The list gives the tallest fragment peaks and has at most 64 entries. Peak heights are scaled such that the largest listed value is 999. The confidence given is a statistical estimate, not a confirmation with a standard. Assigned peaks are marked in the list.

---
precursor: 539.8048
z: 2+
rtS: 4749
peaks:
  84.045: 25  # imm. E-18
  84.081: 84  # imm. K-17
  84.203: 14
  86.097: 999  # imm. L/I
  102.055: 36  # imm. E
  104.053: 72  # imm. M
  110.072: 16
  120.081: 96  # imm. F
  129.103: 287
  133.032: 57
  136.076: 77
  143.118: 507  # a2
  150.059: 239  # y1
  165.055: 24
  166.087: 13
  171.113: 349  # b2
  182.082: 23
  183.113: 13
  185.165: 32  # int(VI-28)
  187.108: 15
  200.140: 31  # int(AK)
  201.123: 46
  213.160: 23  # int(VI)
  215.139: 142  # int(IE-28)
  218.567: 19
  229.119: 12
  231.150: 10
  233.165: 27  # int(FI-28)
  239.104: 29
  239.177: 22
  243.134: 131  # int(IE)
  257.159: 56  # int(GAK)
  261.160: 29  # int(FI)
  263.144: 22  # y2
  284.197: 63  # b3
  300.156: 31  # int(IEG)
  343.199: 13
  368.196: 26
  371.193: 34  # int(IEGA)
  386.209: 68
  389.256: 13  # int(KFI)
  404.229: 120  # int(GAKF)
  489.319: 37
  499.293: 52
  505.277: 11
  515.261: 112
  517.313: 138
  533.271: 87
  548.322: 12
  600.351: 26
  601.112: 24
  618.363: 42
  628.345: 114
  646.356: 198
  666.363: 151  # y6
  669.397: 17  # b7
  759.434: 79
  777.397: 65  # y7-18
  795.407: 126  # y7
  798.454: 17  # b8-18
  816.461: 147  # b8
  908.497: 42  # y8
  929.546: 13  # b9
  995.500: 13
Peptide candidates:
* AVIEGAKFIM 0.99
Theoretical neutral mass: 1077.5893 Da | Matched intensity: 68% | Cleavages seen: 6 of 9 | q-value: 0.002 | Source protein: Tyrosine-protein phosphatase non-receptor type 1 (PTPN1, P18031) | Protein positions: 273-282 | Order not shown by the fragments: A1-V2, G5-K7

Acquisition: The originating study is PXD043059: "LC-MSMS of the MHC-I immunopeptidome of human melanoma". The sample derives from Homo sapiens. Sample details: extract: MHC class I immunoprecipitated peptides. The workflow contained no protease digestion step. Mass spectrometer used: orbitrap.